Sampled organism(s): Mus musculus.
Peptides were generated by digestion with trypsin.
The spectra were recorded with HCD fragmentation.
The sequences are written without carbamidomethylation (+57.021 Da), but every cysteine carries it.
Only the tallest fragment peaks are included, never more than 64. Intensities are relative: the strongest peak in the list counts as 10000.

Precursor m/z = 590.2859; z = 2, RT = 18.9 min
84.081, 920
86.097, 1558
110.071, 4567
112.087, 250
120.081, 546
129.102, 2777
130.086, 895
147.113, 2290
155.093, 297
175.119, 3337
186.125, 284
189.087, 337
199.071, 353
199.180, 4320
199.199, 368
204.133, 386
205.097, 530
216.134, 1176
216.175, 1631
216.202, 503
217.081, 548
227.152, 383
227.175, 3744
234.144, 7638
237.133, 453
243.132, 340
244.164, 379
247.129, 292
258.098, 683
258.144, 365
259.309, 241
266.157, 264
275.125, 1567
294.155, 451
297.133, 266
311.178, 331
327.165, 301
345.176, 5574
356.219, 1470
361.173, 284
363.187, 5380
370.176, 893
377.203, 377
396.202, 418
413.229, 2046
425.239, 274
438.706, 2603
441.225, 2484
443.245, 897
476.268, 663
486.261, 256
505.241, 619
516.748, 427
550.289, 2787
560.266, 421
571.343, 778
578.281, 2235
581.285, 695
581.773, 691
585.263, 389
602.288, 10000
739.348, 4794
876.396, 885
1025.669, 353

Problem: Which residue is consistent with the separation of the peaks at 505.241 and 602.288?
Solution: Between the peaks lies a gap of 97.047, matching proline (P), for which the residue mass is 97.053.

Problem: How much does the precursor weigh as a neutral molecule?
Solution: 1178.557 Da, i.e. (m/z − 1.00728) × 2.

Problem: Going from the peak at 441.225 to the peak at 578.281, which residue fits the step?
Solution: The spacing comes out at 137.056. That corresponds to histidine (H), residue mass 137.059.

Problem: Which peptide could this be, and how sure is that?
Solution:
- FGVHHPSQDR, confident, 99%

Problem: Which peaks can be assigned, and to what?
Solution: 110.071 -> imm H, 112.087 -> imm R-NH3, 120.081 -> imm F, 175.119 -> y1, 205.097 -> b2, 294.155 -> int. GVH, 361.173 -> y6-H2O++, 370.176 -> y6++, 413.229 -> a4, 438.706 -> y7++, 441.225 -> b4, 505.241 -> y4, 516.748 -> y9++, 550.289 -> a5, 560.266 -> b5-H2O, 578.281 -> b5, 581.285 -> precursor-H2O++, 581.773 -> precursor-NH3++, 585.263 -> y5-NH3, 602.288 -> y5, 739.348 -> y6, 876.396 -> y7

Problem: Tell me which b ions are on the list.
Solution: b2, b4 and b5.